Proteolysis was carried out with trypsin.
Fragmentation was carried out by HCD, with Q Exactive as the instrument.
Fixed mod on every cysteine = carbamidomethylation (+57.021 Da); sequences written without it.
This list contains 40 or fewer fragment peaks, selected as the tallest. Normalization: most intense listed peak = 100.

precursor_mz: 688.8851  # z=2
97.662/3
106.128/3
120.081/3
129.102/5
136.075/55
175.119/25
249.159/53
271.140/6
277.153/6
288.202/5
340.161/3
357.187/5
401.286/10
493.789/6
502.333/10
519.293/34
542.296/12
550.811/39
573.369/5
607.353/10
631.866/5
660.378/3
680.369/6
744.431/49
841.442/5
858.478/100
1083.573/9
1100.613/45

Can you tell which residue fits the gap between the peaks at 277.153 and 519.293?
The gap comes to 242.140. The residue that fits is lysine (K) with a diglycine remnant of ubiquitin, residue mass 242.138.

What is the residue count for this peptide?
11 residues in total.

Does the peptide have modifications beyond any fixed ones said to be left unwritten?
Yes, this peptide carries a diglycine remnant of ubiquitin on K3.

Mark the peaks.
136.075 -> immonium Y; 175.119 -> y1; 249.159 -> a2; 277.153 -> b2; 288.202 -> y2; 357.187 -> internal K(+114.04)N; 401.286 -> y3; 502.333 -> y4; 519.293 -> b3; 542.296 -> y9-NH3²⁺; 550.811 -> y9²⁺; 573.369 -> y5; 607.353 -> y10²⁺; 680.369 -> precursor-NH3²⁺; 744.431 -> y7; 858.478 -> y8; 1100.613 -> y9

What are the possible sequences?
YLK(+114.04)NGNATLLR
Estimated confidence: very high, 99%

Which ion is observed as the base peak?
The peak at m/z 858.478 comes from y8, that is, the last 8 residues (NGNATLLR), charge 1+.

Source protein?
H-2 class I histocompatibility antigen, D-B alpha chain (H2-D1, P01899), residues 195 to 205; number of other genes with the same peptide: 11.

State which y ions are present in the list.
y1, y2, y3, y4, y5, y7, y8, y9 and y10.